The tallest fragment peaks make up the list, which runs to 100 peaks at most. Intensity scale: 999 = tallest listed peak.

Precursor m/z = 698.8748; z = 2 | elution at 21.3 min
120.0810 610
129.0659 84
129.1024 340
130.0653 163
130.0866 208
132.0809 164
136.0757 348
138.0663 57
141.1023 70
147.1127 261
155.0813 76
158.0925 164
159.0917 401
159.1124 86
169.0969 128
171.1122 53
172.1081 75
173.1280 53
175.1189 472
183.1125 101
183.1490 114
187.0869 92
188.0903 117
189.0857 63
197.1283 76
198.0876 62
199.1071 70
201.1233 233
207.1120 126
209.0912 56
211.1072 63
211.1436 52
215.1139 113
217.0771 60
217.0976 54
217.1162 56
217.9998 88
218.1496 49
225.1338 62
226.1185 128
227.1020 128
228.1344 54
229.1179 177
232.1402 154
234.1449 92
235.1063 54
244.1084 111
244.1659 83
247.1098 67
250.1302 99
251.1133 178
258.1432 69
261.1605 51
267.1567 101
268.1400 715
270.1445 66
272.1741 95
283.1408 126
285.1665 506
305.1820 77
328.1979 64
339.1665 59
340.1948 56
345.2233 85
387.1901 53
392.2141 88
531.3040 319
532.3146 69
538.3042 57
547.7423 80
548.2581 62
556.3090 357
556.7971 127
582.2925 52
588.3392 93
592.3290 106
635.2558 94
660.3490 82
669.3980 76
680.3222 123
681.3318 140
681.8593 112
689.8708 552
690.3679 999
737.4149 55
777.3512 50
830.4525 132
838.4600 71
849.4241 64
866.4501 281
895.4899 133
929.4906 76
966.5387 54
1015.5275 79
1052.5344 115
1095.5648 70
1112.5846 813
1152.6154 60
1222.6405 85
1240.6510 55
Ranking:
1. QRPGQGLEWIGR: 99%
Mods: none; Elemental formula: C61H97N21O17; Precursor mass error: -1.5 ppm; Matched intensity: 46%; Bond coverage: 8 of 11; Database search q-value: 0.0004; Order not fixed by the main ion series: Q1-R2, G4-Q5, G6-L7
Peak labels:
m/z 175.1189: y1
m/z 232.1402: y2
m/z 345.2233: y3
m/z 531.3040: y4
m/z 660.3490: y5
m/z 830.4525: y7
m/z 1015.5275: y9
m/z 1112.5846: y10
m/z 556.7971: y10²⁺
m/z 285.1665: b2
m/z 737.4149: b7
m/z 866.4501: b8
m/z 1052.5344: b9
m/z 1222.6405: b11
m/z 158.0925: y1-NH3
m/z 215.1139: y2-NH3
m/z 328.1979: y3-NH3
m/z 1095.5648: y10-NH3
m/z 267.1567: b2-H2O
m/z 268.1400: b2-NH3
m/z 849.4241: b8-NH3
m/z 689.8708: parent-H2O²⁺
m/z 690.3679: parent-NH3²⁺
m/z 155.0813: int PG
m/z 171.1122: int GL
m/z 283.1408: int PGQ
m/z 582.2925: int PGQGLE
m/z 159.0917: W immonium

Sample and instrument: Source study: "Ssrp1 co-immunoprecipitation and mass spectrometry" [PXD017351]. This one is from Mus musculus. Sample details: strain: E14 embryonic stem cells; material: cells; treatment: bait: 3HA-Ssrp1; extract: anti-HA immunoprecipitation. Proteins were subjected to digestion with trypsin. Mass spectrometer: Q Exactive. Fragmentation method: HCD.